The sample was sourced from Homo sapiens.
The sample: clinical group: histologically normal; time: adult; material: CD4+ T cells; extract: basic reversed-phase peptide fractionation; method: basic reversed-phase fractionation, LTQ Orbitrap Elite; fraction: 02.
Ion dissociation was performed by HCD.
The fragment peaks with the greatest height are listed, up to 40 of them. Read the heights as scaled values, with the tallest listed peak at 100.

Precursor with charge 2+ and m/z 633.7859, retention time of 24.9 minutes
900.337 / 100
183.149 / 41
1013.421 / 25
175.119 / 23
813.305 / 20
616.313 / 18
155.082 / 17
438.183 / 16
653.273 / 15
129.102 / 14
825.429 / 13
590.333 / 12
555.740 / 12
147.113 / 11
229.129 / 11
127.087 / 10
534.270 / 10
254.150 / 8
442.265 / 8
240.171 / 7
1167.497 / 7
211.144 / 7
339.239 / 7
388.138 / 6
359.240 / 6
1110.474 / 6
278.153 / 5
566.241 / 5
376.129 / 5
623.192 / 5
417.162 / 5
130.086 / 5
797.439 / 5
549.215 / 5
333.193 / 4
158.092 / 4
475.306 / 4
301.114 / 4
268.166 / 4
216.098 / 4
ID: VGPISC[Carbamidomethyl]SQC[Carbamidomethyl]MK
Certainty: near certain, 99%
Also possible: none
Modified residues: carbamidomethylation on C6 and carbamidomethylation on C9
Molecular formula: C50H87N15O17S3
Calculated mass: 1265.5566 Da
Matched intensity: 69%
Protein: A-kinase anchor protein 13 (AKAP13, Q12802)
Taxon: Homo sapiens
Fragment assignments:
900.337 / 100 <y7>
183.149 / 41 <internal PI-CO>
1013.421 / 25 <y8>
175.119 / 23 <unassigned>
813.305 / 20 <y6>
616.313 / 18 <unassigned>
155.082 / 17 <internal GP>
438.183 / 16 <y3>
653.273 / 15 <y5>
129.102 / 14 <a2>
825.429 / 13 <unassigned>
590.333 / 12 <unassigned>
555.740 / 12 <y9++>
147.113 / 11 <y1>
229.129 / 11 <unassigned>
127.087 / 10 <internal GP-CO>
534.270 / 10 <unassigned>
254.150 / 8 <b3>
442.265 / 8 <unassigned>
240.171 / 7 <unassigned>
1167.497 / 7 <y10>
211.144 / 7 <internal PI>
339.239 / 7 <unassigned>
388.138 / 6 <unassigned>
359.240 / 6 <unassigned>
1110.474 / 6 <y9>
278.153 / 5 <y2>
566.241 / 5 <y4>
376.129 / 5 <internal C[Carbamidomethyl]SQ>
623.192 / 5 <unassigned>
417.162 / 5 <unassigned>
130.086 / 5 <y1-NH3>
797.439 / 5 <unassigned>
549.215 / 5 <y4-NH3>
333.193 / 4 <unassigned>
158.092 / 4 <unassigned>
475.306 / 4 <unassigned>
301.114 / 4 <unassigned>
268.166 / 4 <internal GPI>
216.098 / 4 <internal SQ>